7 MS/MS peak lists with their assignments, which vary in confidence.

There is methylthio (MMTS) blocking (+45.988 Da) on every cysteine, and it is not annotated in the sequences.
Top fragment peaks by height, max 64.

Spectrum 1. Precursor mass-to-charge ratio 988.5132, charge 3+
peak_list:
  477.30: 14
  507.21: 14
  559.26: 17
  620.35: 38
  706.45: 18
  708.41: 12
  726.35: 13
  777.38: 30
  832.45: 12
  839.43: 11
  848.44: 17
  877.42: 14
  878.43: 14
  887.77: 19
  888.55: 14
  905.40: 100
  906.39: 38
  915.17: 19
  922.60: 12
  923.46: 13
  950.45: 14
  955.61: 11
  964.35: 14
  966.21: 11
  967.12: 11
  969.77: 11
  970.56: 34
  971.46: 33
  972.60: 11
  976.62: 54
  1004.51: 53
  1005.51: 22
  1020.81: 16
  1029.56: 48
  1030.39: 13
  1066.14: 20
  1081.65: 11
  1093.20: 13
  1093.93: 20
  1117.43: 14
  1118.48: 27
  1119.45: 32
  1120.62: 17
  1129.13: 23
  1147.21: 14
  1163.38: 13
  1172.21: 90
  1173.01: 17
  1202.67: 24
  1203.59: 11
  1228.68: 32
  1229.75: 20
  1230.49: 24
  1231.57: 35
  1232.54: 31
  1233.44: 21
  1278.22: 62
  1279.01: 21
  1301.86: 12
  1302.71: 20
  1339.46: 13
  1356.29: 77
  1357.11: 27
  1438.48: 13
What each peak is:
ion	m/z
y6	559.26
y7 +F	706.45
y8 +A	777.38
y9 +A	848.44
y10 +G	905.40
y11 +V	1004.51
y12 +L	1117.43
y21^2	1066.14
y23^2 +PD	1172.21
y24^2 +L	1228.68
y25^2 +V	1278.22
y27^2 +GV	1356.29
y28^3 +H	950.45
b5	507.21
b6 +L	620.35
b8 +PD	832.45
b17^2	923.46
b19^2 +LV	1029.56
b21^2 +GA	1093.93
b22^2 +A	1129.13
b23^2 +F	1202.67
b24^2 +G	1231.57
y10 iso1	906.39
y11 iso1	1005.51
Ranked matches:
* NHGVVLPDANKEDTLNQLVGAAFGAAGQR isolated at M+1 (confidence 99%)
Modified residues: none
Bonds covered: 14 of 28
Organism: Bemisia tabaci
Order not shown by the fragments: G3-V4, P7-D8, A9-Q17, A25-R29

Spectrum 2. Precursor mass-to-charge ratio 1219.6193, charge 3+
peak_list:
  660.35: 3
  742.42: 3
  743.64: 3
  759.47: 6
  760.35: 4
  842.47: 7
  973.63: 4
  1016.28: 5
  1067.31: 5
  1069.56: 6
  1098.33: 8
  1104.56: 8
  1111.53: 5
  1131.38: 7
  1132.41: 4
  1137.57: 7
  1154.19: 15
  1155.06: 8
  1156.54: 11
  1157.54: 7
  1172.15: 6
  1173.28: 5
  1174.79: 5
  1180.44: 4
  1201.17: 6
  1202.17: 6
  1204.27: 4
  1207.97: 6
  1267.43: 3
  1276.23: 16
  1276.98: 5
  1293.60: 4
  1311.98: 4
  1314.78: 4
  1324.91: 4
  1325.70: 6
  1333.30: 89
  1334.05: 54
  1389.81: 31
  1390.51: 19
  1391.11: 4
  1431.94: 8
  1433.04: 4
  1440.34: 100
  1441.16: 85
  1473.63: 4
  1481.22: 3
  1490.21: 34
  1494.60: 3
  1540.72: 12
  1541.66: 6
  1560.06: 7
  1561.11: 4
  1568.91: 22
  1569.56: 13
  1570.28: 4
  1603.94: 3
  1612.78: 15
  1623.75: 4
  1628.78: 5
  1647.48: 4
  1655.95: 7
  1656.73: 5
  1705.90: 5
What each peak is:
ion	m/z
y11	1156.54
y12 +H	1293.60
y20^2	1067.31
y22^2 +SS	1154.19
y24^2 +ED	1276.23
y25^2 +N[Deamidated]	1333.30
y26^2 +I	1389.81
y27^2 +T	1440.34
y28^2 +V	1490.21
y29^2 +T	1540.72
y30^2 +G	1569.56
y31^2 +S	1612.78
y33^2 +VS	1705.90
b16	1623.75
y27-18^2	1431.94
b7-18	660.35
b8-18	759.47
y11 iso1	1157.54
Ranked matches:
* VFVSSGTVTIN[Deamidated]EDSSVQVLAEEAHPVENLDLSAAK (confidence 50%)
* VFVSSGTVTINEDSSVQVLAEEAHPVENLDLSAAK isolated at M+1 (confidence 20%)
* VFVSSGTVTINEDSSVQVLAEEAHPVEN[Deamidated]LDLSAAK (confidence 10%)

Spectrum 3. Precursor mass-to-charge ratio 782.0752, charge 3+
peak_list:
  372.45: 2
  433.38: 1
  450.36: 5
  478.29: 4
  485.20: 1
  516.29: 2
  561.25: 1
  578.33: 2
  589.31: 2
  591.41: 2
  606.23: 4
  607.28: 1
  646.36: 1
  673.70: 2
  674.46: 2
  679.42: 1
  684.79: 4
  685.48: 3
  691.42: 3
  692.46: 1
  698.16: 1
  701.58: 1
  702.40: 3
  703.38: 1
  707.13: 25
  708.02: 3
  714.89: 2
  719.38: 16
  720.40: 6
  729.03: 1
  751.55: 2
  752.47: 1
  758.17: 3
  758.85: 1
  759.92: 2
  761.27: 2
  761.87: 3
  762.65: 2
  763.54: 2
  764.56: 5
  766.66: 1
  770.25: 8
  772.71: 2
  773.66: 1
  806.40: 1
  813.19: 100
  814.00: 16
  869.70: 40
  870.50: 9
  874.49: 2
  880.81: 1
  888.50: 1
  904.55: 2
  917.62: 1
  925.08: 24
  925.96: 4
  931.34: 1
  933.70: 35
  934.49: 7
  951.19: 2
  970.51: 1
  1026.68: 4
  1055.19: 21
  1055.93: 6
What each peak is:
ion	m/z
y6	761.27
y7 +I	874.49
y12^2	707.13
y13^2 +D	764.56
y14^2 +P	813.19
y15^2 +I	869.70
y16^2 +Q	933.70
y17^2 +W	1026.68
y18^2 +G	1055.19
b4	478.29
b5 +Q	606.23
b6 +I	719.38
b6-17	702.40
a6	691.42
b5 iso1	607.28
b6-17 iso1	703.38
b6 iso1	720.40
Ranked matches:
* AYGWQIPDPEAIKIDWEAIK isolated at M+1 (confidence 99%)
Modified residues: none
Bonds covered: 9 of 19
Organism: Bemisia tabaci
Order not shown by the fragments: A1-Y2, P9-K13, D15-K20

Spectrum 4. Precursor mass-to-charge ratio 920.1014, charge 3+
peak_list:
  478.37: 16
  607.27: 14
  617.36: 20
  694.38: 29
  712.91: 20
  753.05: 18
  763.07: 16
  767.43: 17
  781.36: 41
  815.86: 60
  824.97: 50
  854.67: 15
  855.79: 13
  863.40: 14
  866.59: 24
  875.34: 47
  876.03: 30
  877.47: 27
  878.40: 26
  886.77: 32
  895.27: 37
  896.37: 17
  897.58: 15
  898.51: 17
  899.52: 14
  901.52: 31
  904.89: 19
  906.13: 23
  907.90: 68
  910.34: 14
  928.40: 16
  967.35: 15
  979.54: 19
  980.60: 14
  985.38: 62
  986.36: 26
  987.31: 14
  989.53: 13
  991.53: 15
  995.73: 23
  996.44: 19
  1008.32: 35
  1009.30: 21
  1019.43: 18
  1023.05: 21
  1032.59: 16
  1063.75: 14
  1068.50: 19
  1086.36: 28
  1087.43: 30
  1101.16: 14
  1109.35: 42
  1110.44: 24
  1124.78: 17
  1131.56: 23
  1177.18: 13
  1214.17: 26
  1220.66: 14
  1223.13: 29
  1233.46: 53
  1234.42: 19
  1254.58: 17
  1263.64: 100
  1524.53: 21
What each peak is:
ion	m/z
y5	607.27
y6 +S	694.38
y7 +S	781.36
y8 +F	928.40
y9 +G	985.38
y10 +T	1086.36
y11 +F	1233.46
y11^2	617.36
y14^2 +N[Deamidated]GV	753.05
y16^2 +GS	824.97
y17^2 +T	875.34
y19^2 +QL	995.73
y22^2 +TNF	1177.18
b8	895.27
b9 +L	1008.32
b10 +T	1109.35
b15	1524.53
b15^2	763.07
b17^2 +FT	886.77
b20^2 +GFS	1032.59
b23^2 +SEF	1214.17
b24^2 +V	1263.64
y8-18	910.34
y9-18	967.35
y16-18^2	815.86
b22-18^2	1131.56
b24-18^2	1254.58
b8 iso1	896.37
y9 iso1	986.36
b9 iso1	1009.30
b10 iso1	1110.44
y11 iso1	1234.42
Ranked matches:
* AGEFTNFQLTGSN[Deamidated]GVFTGFSSEFVGR isolated at M+1 (confidence 90%)
Modified residues: deamidation on N13
Bonds covered: 15 of 25
Organism: Bemisia tabaci
Order not shown by the fragments: A1-F4, T5-F7, G11-S12, N13-V15, E22-F23, G25-R26

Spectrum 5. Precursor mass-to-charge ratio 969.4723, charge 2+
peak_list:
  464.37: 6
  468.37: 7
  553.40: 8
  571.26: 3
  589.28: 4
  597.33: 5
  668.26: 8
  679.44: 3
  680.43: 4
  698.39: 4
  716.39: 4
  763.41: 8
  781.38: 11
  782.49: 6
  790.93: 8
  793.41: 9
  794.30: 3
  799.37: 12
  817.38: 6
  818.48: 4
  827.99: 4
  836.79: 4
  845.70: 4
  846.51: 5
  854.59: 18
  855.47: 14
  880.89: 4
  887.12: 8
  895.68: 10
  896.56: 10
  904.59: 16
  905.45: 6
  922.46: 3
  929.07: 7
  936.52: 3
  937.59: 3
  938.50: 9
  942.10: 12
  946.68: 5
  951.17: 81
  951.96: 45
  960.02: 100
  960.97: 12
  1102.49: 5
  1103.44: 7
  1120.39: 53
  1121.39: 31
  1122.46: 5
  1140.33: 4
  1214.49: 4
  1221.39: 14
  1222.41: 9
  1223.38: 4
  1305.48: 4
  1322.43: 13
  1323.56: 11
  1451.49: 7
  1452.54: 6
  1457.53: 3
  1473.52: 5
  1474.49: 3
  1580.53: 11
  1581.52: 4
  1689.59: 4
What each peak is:
ion	m/z
y7	793.41
y10 +PTE	1120.39
y11 +T	1221.39
y12 +T	1322.43
y13 +E	1451.49
y14 +E	1580.53
y14^2	790.93
y15^2 +K	854.59
y16^2 +V	904.59
b13	1473.52
b15 +SE	1689.59
y10-18	1102.49
y10-17	1103.44
y12-17	1305.48
precursor-18^2	960.02
y7 iso1	794.30
y10 iso1	1121.39
y11 iso1	1222.41
y12 iso1	1323.56
y13 iso1	1452.54
b13 iso1	1474.49
y14 iso1	1581.52
Ranked matches:
* EVKEETTPTENSKSETK isolated at M+1 (confidence 99%)
Modified residues: none
Bonds covered: 10 of 16
Organism: Bemisia tabaci
Order not shown by the fragments: P8-E10, N11-K13, S14-E15, T16-K17

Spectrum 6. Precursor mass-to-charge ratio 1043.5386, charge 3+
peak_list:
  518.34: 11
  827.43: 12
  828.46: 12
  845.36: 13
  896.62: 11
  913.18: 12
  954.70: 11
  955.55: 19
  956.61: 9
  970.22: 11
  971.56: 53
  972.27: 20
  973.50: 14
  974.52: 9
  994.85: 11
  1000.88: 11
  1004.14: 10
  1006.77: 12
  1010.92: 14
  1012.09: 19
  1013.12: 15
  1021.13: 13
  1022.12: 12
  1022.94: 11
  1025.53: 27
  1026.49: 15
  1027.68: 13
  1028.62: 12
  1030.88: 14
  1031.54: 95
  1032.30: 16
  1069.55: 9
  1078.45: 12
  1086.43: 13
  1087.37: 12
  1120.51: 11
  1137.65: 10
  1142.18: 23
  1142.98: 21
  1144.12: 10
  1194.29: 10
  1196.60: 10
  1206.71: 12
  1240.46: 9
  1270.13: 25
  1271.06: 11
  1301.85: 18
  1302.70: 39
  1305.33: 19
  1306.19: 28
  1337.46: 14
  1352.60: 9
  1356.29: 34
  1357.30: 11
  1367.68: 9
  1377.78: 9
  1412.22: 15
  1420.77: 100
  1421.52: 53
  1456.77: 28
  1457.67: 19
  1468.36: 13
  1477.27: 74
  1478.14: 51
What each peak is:
ion	m/z
y4	518.34
y7 +QQA	845.36
y9 +LQ	1086.43
y25^2	1377.78
b18^2	972.27
b20^2 +VL	1078.45
b21^2 +Q	1142.18
b23^2 +QQ	1270.13
b25^2 +AT	1356.29
b26^2 +E	1420.77
b27^2 +I	1477.27
y7-18	827.43
y7-17	828.46
y8-18	955.55
b27-18^2	1468.36
y8-18 iso1	956.61
Ranked matches:
* EMLPSLPDEKIDMLAATSVLQQQATEIR isolated at M+1 (confidence 90%)
Modified residues: none
Bonds covered: 10 of 27
Organism: Bemisia tabaci
Order not shown by the fragments: E1-L3, P4-S18

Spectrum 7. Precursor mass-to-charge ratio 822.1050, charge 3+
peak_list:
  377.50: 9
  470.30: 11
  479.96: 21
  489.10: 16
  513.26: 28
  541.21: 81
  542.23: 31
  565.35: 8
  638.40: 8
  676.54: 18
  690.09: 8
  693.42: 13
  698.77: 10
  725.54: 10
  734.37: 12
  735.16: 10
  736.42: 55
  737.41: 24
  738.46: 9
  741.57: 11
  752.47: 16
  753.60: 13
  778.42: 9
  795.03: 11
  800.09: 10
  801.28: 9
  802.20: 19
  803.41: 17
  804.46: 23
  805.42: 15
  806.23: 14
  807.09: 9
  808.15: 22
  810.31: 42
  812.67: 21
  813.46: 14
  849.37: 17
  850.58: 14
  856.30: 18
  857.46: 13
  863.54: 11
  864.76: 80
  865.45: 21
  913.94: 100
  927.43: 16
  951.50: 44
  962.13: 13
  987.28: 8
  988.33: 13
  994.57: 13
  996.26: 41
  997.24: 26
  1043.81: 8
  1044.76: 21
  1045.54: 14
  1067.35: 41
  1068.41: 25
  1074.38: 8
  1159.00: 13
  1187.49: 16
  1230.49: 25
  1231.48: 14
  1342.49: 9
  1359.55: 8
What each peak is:
ion	m/z
y6	736.42
y7 +I	849.37
y8 +F	996.26
y9 +A	1067.35
y10 +Y	1230.49
y15^2	913.94
y16^2 +P	962.13
b5	470.30
b6 +A	541.21
b7 +P	638.40
b9 +PK	863.54
b13^2	698.77
b14^2 +A	734.37
b15^2 +F	808.15
b18^2 +IPY	994.57
b19^2 +V	1043.81
b21^2 +TE	1159.00
y14^2 or b16^2	864.76
b6 iso1	542.23
y6 iso1	737.41
y8 iso1	997.24
y9 iso1	1068.41
y10 iso1	1231.48
Ranked matches:
* RGGAQAPPKLEQYAFIPYVTEK isolated at M+1 (confidence 98%)
Modified residues: none
Bonds covered: 12 of 21
Order not shown by the fragments: R1-Q5, P8-K9, L10-Q12, P17-Y18, T20-E21

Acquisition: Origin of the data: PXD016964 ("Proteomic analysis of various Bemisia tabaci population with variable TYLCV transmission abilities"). Sample origin: Bemisia tabaci. Experimental condition: material: whole adult insects; medium: cotton seedlings. For digestion, trypsin was used. Spectrometer: LTQ Orbitrap Velos. Fragment tolerance: 0.5 m/z.